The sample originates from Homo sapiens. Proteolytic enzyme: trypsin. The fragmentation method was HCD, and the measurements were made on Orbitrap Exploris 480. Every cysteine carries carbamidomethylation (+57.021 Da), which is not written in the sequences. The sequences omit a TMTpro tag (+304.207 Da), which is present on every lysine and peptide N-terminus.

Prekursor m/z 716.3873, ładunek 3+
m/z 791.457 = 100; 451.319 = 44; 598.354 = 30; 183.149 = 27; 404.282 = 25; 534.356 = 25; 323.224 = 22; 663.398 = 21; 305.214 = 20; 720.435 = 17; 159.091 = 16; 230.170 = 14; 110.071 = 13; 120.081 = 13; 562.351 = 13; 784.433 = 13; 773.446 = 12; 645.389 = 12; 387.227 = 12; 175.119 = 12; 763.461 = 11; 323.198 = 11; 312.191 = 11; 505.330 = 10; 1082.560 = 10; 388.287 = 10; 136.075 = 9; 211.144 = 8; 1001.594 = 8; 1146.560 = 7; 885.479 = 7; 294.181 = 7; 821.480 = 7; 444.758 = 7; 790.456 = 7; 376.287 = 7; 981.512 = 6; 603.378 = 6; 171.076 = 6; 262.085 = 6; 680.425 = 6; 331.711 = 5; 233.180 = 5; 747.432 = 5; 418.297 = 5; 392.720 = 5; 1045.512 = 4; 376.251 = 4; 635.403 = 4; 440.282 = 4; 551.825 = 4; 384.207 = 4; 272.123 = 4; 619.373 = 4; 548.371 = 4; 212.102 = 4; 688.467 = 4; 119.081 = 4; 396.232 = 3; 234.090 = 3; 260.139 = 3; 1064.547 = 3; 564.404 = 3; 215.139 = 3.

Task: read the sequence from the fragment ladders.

The precursor at m/z 716.3873 with charge 3+ has a neutral mass of 2146.140 Da.

y series, C-terminal residue first, counted from water plus a proton (19.018):
y1 451.319: +432.301 = K(+304.21)
y2 598.354: +147.035 = M(+15.99)
y3 784.433: +186.079 = W
y4 885.479: +101.046 = T
y5 1045.512: +160.033 = C(+57.02)
y6 1146.560: +101.048 = T
Remainder from the last y ion to MH+: 1000.59 = a gap that this step does not resolve

b series from the N-terminal end, starting value H+ (1.007):
b1 404.282: +403.275 = V with the terminal +304.21
b2 505.330: +101.048 = T
b3 562.351: +57.021 = G
b4 663.398: +101.047 = T
b5 791.457: +128.059 = Q
b7 1001.594: +210.137 = a gap, perhaps L/I + P

These singly charged ions give only part of the sequence: VTGTQ<210.137>TCTWM(ox)K.

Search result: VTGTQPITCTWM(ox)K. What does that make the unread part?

210.137: PI, 210.137 by calculation
Calculated mass 2146.141 Da; observed 2146.140 Da.

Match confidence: 0.99
Fragment assignments:
m/z 791.457: b5
m/z 451.319: y1
m/z 598.354: y2
m/z 183.149: int(PI-CO)
m/z 404.282: b1
m/z 534.356: a3
m/z 663.398: b4
m/z 305.214: intact tag
m/z 720.435: y3-CH4SO
m/z 159.091: immonium W
m/z 562.351: b3
m/z 784.433: y3
m/z 773.446: b5-H2O
m/z 645.389: b4-H2O
m/z 763.461: a5
m/z 312.191: int(PIT)
m/z 505.330: b2
m/z 1082.560: y6-CH4SO
m/z 211.144: int(PI)
m/z 1001.594: b7
m/z 1146.560: y6
m/z 885.479: y4
m/z 294.181: int(PIT-H2O)
m/z 821.480: y4-CH4SO
m/z 376.287: a1
m/z 981.512: y5-CH4SO
m/z 262.085: int(TC)
m/z 392.720: y3++
m/z 1045.512: y5
m/z 635.403: a4
m/z 384.207: y3-NH3++
m/z 234.090: int(TC-CO)
m/z 215.139: int(IT)